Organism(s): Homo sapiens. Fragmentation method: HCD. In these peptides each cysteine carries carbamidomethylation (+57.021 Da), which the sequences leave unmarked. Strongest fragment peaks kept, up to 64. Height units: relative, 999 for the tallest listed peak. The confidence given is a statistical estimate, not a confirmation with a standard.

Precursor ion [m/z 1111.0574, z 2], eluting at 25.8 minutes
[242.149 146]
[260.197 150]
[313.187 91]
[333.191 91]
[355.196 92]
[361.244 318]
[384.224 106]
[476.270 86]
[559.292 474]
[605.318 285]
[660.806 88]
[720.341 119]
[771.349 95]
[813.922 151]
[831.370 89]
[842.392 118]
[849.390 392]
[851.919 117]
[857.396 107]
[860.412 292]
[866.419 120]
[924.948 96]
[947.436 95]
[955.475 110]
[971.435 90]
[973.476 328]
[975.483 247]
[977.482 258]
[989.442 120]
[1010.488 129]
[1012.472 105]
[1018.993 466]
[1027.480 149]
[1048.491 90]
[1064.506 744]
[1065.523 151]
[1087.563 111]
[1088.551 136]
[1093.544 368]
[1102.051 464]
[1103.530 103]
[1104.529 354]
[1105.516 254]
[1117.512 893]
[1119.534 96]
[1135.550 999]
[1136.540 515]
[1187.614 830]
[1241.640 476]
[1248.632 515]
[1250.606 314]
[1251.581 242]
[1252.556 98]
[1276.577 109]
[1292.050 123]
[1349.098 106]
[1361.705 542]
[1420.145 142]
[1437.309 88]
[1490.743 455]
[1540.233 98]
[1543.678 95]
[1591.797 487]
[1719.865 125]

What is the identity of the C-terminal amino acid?
Lysine, i.e. K.

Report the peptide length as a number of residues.
Number of residues: 20.

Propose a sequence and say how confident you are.
LASTEQTELLASKEDEDTIK, probability 99%

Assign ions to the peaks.
y10 = 1135.550; y9 = 1064.506; y12 = 1361.705; y11 = 1248.632; y14 = 1591.797; y18++ = 1018.993; precursor-H2O++ = 1102.051; y13 = 1490.743; y7 = 849.390; b9 = 973.476; y3 = 361.244; b8 = 860.412; y5 = 605.318; y8 = 977.482; y17++ = 975.483; y2 = 260.197; y18-NH3++ = 1010.488; y15 = 1719.865; y6 = 720.341; b8-H2O = 842.392; y15-NH3++ = 851.919; b9-H2O = 955.475; y16++ = 924.948; b4-H2O = 355.196; y7-H2O = 831.370; y4 = 476.270